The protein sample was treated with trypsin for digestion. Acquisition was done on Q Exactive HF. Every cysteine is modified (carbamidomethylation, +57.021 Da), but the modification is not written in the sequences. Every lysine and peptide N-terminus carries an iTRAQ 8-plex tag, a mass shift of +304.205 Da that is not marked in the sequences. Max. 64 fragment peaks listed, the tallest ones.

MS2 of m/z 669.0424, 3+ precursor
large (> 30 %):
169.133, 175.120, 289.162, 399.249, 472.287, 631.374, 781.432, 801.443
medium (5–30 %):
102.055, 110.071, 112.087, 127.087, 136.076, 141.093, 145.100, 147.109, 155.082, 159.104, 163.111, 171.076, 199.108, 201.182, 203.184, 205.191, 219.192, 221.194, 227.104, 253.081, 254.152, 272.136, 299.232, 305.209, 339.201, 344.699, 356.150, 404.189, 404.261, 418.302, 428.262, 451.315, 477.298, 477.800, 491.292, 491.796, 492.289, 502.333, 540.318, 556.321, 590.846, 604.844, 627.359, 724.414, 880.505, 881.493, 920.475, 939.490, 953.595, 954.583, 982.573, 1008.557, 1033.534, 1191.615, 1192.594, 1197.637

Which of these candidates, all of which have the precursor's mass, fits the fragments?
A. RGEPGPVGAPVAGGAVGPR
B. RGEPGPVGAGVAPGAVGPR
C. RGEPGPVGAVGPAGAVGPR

Candidate C. Per candidate, the matched b and y ions number 6 for A, 7 for B and 9 for C.

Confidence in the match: 99%
Annotated peaks: 102.055 Imm-E, 112.087 Imm-R-17, 175.120 y1, 254.152 int GPV, 428.262 y4, 556.321 y6, 627.359 y7, 724.414 y8, 781.432 y9, 801.443 b5, 880.505 y10, 1008.557 y12